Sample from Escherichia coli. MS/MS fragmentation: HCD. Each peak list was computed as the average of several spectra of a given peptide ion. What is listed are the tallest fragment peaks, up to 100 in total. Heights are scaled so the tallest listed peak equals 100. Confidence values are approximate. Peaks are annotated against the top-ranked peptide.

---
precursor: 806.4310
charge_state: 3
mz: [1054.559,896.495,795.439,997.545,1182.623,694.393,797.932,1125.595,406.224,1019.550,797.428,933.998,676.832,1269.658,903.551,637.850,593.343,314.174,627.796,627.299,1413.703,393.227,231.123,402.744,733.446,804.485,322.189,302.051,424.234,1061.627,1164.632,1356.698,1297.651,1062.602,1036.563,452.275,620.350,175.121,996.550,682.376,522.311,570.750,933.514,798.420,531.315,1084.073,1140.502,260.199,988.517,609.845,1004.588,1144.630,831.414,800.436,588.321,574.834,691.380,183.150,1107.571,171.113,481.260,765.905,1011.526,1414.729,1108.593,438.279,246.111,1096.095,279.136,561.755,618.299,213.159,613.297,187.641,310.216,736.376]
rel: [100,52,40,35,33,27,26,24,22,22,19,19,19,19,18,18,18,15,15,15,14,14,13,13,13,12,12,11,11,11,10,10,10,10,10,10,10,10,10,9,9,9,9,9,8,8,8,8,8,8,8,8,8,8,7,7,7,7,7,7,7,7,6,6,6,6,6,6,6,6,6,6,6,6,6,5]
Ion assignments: y1 +R = 175.121, y2 +F = 322.189, y3 +A = 393.227, y5 +SL = 593.343, y6 +T = 694.393, y7 +T = 795.439, y8 +T = 896.495, y9 +T = 997.545, y10 +G = 1054.559, y11 +A = 1125.595, y12 +G = 1182.623, y13 +S = 1269.658, y14 +S = 1356.698, y15 +G = 1413.703, b4 = 424.234, b6 +PV = 620.350, b7 +I = 733.446, b8 +A = 804.485, b8 2+ = 402.744, b9 +V = 903.551, b9 2+ = 452.275, b10 +T = 1004.588, b11 +G = 1061.627, b11 2+ = 531.315, b12 2+ +S = 574.834, b15 2+ +SGA = 682.376, y10-H2O = 1036.563, y11-H2O = 1107.571, y11-NH3 = 1108.593, y12-H2O = 1164.632, y17-H2O 2+ = 798.420, y21-H2O 2+ = 988.517, b4-H2O = 406.224, b11-H2O 2+ = 522.311, b13-NH3 2+ = 609.845, b14-H2O 2+ = 637.850, prec-H2O 3+ = 800.436, int(AV) = 171.113, int(VI) = 213.159, int(TGS) = 246.111, int(PVI) = 310.216, y15 M+1 = 1414.729
Possible sequences:
1) SAKHPVIAVTGSSGAGTTTTSLAFR, secure
Modifications: none | Formula: C104H173N31O35 | Monoisotopic mass: 2416.2710 Da | Bond coverage: 19 of 24 | Protein match: Probable phosphoribulokinase (prkB, P0AEX5) | Species: Escherichia coli | Order taken from the database: S1-H4, P5-V6, S21-L22